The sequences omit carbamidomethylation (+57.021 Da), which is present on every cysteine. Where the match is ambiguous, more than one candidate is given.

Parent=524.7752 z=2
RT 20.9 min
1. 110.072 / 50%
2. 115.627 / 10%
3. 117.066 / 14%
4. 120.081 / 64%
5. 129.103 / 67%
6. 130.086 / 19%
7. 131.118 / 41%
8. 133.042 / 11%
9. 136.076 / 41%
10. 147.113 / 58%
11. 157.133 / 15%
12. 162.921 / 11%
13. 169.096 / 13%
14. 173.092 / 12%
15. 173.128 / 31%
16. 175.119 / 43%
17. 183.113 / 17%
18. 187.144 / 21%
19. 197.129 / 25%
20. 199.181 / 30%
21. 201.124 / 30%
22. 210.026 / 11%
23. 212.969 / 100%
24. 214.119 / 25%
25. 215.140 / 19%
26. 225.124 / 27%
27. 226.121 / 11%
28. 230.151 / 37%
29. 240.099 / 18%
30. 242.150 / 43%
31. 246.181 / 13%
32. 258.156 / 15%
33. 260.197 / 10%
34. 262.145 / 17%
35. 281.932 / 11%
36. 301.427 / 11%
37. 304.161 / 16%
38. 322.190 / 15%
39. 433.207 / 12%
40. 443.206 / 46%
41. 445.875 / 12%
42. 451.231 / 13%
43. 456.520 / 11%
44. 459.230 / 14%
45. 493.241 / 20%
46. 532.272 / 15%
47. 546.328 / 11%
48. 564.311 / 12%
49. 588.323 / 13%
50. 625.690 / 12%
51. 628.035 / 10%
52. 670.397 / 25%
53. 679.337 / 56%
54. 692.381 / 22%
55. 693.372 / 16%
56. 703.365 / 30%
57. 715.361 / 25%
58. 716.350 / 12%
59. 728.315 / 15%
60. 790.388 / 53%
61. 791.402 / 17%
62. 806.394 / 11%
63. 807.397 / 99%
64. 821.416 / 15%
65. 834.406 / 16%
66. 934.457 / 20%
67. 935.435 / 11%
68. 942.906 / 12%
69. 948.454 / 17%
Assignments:
| m/z | ion |
|---|---|
| 175.119 | y1 +R |
| 304.161 | y2 +E |
| 433.207 | y3 +E |
| 532.272 | y4 +V |
| 679.337 | y5 +F |
| 807.397 | y6 +Q |
| 242.150 | b2 +LQ |
| 459.230 | y7-H2O^2+ |
| 225.124 | b2-NH3 |
| 120.081 | F immonium |
Ranking:
1. LQQFVEER 99%
Molecular formula: C46H73N13O15 | Theoretical neutral mass: 1047.5349 Da | Precursor error: +0.9 ppm | Bond coverage: 6 of 7 | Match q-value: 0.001 | Source protein: Patatin-like phospholipase domain containing 7a (pnpla7a, A1L2A9) | Protein positions: 22-29 | Precursor neutral mass: 1047.536 Da | Order not shown by the fragments: L1-Q2

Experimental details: In terms of species, the sample is from Danio rerio. Experimental condition: material: gastrointestinal tract. Digested with trypsin. How were the spectra acquired? On Q Exactive HF, using HCD.